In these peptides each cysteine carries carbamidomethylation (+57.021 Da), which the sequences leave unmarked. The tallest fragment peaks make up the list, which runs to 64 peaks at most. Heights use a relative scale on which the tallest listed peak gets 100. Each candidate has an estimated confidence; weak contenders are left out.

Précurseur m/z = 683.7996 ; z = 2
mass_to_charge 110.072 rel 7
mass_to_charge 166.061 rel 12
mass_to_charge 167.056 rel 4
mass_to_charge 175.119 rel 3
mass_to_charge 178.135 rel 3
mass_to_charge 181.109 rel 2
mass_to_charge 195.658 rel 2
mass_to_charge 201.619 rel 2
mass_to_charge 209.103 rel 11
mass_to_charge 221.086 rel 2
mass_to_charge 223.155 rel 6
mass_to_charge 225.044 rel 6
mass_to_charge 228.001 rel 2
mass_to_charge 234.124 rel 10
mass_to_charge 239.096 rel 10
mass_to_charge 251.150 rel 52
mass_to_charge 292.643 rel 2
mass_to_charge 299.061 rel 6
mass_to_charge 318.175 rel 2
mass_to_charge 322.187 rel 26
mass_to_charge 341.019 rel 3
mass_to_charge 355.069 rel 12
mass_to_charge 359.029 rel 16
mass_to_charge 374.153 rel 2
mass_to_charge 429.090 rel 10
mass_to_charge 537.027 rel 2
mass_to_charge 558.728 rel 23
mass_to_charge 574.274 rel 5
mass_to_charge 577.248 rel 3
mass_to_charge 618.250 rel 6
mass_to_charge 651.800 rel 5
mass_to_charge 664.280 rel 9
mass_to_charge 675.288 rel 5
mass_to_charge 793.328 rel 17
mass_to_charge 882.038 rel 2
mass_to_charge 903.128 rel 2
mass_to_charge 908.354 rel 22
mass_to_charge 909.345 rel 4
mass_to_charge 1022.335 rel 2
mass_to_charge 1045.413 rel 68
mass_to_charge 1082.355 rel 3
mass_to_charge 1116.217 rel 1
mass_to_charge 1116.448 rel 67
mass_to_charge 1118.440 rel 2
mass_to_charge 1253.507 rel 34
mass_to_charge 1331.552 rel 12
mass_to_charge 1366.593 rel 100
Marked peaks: 175.119 y1 | 577.248 y4 | 664.280 y5 | 793.328 y6 | 908.354 y7 | 1045.413 y8 | 1116.448 y9 | 558.728 y9(2+) | 1253.507 y10 | 251.150 b2 | 322.187 b3 | 574.274 b5 | 618.250 y10-H2O(2+) | 223.155 a2 | 675.288 parent-NH3(2+) | 1366.593 parent | 181.109 HA-CO internal | 209.103 HA internal | 110.072 H immonium
Possible sequences:
  LHAHDESNQCR, 0.99
Mods: only the fixed ones; Monoisotopic mass: 1365.5844 Da

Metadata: Source organism: Pseudomonas aeruginosa BWHPSA046. Experimental condition: strain: PAO1; material: total cell lysate; extract: streptavidin enrichment of desthiobiotin-clicked proteins. Protease for the digest: trypsin. Spectrometer: Q Exactive Plus. The peak lists were processed by MaxQuant, which moves fragments of known charge to their 1+ m/z.